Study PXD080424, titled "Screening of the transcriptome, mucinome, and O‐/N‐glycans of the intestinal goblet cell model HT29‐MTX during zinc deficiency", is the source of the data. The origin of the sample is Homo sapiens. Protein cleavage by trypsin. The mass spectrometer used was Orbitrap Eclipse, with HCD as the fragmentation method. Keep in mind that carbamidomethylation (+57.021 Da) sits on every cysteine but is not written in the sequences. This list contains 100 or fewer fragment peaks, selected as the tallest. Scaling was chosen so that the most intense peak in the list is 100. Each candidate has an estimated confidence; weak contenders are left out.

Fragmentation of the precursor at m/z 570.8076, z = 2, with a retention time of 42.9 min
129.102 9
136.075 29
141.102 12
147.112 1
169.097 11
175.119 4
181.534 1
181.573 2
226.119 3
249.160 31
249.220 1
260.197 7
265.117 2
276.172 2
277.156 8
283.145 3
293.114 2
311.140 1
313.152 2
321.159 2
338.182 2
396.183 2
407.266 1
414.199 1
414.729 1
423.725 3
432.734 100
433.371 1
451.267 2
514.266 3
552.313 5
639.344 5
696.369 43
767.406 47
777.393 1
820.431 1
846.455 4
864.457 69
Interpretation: LYPAGSTIYR
Confidence: 99%
Elemental formula: C53H81N13O15
Calculated mass: 1139.5975 Da
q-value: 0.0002
Taxon: Homo sapiens
Measured neutral mass: 1139.601 Da
Residues whose order the peaks leave open: none
Annotated peaks: 432.734 [y8²⁺] | 864.457 [y8] | 767.406 [y7] | 696.369 [y6] | 249.160 [a2] | 136.075 [immonium Y] | 141.102 [int PA-CO] | 169.097 [int PA] | 277.156 [b2] | 552.313 [y4] | 639.344 [y5] | 175.119 [y1] | 846.455 [y8-H2O] | 423.725 [y8-H2O²⁺] | 514.266 [y9²⁺] | 226.119 [int PAG] | 338.182 [y2] | 313.152 [int PAGS] | 321.159 [y2-NH3] | 451.267 [y3] | 414.199 [int PAGST]